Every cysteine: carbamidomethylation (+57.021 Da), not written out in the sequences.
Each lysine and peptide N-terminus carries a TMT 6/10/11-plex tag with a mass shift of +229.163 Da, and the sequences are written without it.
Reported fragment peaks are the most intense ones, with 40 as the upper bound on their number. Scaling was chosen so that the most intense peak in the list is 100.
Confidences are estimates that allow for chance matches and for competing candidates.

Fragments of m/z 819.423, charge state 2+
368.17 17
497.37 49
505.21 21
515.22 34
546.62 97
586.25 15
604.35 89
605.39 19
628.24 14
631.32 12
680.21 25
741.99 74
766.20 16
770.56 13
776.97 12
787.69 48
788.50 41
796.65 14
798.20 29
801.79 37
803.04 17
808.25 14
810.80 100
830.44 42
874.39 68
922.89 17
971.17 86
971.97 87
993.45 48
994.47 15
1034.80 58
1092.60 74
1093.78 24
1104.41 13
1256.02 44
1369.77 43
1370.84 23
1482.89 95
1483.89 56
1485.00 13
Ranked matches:
1. TSSVPEYVYNLH	near certain
PTMs: only the fixed ones
Formula: C72[13C]4H113N16[15N]O23
Bonds covered: 7 of 11
From protein: Plakophilin-2 (PKP2, Q99959)
Location: 80-91
Species: Homo sapiens
Order not shown by the fragments: T1-S3, P5-E6, Y9-N10
Annotation: {"b3": 505.21, "b4-H2O": 586.25, "b4": 604.35, "b4 M+1": 605.39, "y5-NH3": 628.24, "y6": 808.25, "parent-H2O(2+)": 810.80, "b6": 830.44, "b7": 993.45, "b7 M+1": 994.47, "y8": 1034.80, "b8": 1092.60, "b8 M+1": 1093.78, "b10": 1369.77, "b10 M+1": 1370.84, "b11": 1482.89, "b11 M+1": 1483.89}

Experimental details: Species sampled: Homo sapiens. The sample: material: cells (streptavidin-enriched proximity-labeled proteins); genotype: doxycycline-inducible AT1R-APEX overexpression; extract: biotin-streptavidin enrichment; method: TMT multiplexed labeling, Orbitrap. Peptides were produced with trypsin as the protease. The technique used to fragment the peptides was CID. Expect fragment mass errors of up to 0.5 m/z.